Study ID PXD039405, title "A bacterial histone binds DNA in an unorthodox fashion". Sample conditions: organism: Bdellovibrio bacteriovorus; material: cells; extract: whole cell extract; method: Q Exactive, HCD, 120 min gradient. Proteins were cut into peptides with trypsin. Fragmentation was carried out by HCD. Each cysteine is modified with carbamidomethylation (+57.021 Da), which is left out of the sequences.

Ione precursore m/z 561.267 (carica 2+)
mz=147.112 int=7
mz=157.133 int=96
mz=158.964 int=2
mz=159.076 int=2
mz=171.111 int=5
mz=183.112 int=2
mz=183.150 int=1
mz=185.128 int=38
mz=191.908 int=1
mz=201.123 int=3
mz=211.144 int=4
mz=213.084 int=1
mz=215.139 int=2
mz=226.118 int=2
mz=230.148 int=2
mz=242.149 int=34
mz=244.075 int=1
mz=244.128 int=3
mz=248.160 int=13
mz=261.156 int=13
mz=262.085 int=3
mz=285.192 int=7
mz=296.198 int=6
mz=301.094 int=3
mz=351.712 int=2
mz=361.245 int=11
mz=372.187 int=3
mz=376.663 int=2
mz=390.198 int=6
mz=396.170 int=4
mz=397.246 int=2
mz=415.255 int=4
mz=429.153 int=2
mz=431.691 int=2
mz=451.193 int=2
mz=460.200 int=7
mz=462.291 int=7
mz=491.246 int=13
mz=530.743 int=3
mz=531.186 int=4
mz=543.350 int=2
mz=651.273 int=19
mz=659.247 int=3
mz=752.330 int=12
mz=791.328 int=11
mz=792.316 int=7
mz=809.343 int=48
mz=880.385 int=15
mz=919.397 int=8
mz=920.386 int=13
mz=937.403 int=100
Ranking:
#1 ALGAGTCTENK (0.99)
Modified residues: only the fixed ones
Chemical formula: C44H76N14O18S
Intensity explained: 84%
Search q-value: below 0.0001
Protein match: Transglycosylase SLT domain-containing protein (B9G79_05610, A0A1Z3N6Q1)
Residues: 465-475
Organism: Bdellovibrio bacteriovorus
Fragment annotation:
937.403 y9
157.133 a2
809.343 y7
185.128 b2
242.149 b3
651.273 y5
880.385 y8
491.246 y4
261.156 y2
920.386 y9-NH3
752.330 y6
791.328 y7-H2O
919.397 y9-H2O
460.200 y9-H2O 2+
147.112 y1
792.316 y7-NH3
390.198 y3
171.111 int. LG
396.170 y7-H2O 2+
244.128 y2-NH3
372.187 y3-H2O
262.085 int. TC
431.691 y8-H2O 2+
376.663 y6 2+
159.076 int. GT
244.075 int. TC-H2O